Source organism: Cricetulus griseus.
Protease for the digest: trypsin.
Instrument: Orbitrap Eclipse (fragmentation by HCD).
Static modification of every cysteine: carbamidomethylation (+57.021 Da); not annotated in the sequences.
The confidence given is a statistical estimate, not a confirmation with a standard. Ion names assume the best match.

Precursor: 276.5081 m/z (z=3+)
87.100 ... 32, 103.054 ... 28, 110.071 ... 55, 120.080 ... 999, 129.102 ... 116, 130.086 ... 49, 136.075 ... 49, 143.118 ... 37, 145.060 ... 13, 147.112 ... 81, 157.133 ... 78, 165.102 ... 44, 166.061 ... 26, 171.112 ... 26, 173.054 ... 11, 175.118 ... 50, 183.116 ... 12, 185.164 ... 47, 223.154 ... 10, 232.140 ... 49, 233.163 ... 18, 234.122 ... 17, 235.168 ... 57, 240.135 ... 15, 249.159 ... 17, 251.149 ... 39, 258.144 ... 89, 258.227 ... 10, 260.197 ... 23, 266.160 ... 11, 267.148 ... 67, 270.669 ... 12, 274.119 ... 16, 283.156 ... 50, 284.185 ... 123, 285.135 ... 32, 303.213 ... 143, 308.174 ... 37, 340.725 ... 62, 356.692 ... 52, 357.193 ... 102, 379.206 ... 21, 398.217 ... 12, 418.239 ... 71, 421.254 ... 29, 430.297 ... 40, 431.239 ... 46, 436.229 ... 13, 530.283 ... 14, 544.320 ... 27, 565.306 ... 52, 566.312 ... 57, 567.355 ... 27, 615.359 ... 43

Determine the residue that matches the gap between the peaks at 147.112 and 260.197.
Between the peaks lies a gap of 113.085, matching leucine or isoleucine (L/I), for which the residue mass is 113.084.

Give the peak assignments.
* 147.112 = y1 +K
* 260.197 = y2 +I
* 430.297 = y4 +GL
* 567.355 = y5 +H
* 284.185 = y5(2+)
* 340.725 = y6(2+) +I
* 398.217 = b3 +FIH
* 129.102 = y1-H2O
* 130.086 = y1-NH3
* 233.163 = a2
* 143.118 = GL-CO internal
* 171.112 = GL internal
* 223.154 = IH-CO internal
* 251.149 = IH internal
* 421.254 = IHGL internal
* 110.071 = H immonium
* 120.080 = F immonium

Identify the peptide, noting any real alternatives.
FIHGLIK
Match confidence: confident